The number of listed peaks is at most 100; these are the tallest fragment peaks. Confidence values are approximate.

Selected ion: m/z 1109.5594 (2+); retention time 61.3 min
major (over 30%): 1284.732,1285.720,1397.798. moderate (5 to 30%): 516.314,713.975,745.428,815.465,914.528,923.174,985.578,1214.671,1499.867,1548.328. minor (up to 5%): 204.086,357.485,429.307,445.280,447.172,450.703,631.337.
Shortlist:
* SGETEDTTIADLAVALDAGQIK (prob. 0.90)
Modifications: none
Theoretical neutral mass: 2217.1012 Da
Bonds covered: 8 of 21
Protein match: Enolase (eno, A0AAI8ZJK3)
Protein positions: 365-386
Organism: Clavibacter nebraskensis
Neutral mass: 2217.104 Da
Residues whose order the peaks leave open: S1-T8, A10-L12, A15-L16, G19-K22
Labelled peaks: 445.280 is y4+; 447.172 is TEDT internal; 516.314 is y5+; 631.337 is y6+; 815.465 is y8+; 914.528 is y9+; 985.578 is y10+; 1284.732 is y13+; 1397.798 is y14+

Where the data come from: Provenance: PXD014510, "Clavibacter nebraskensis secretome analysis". Sample species: Clavibacter nebraskensis NCPPB 2581. Experimental condition: material: bacterial secretome; strain: DOAB232 (weakly aggressive); medium: tomato xylem sap (non-host). The proteins were cleaved with trypsin. Instrument used: Q Exactive.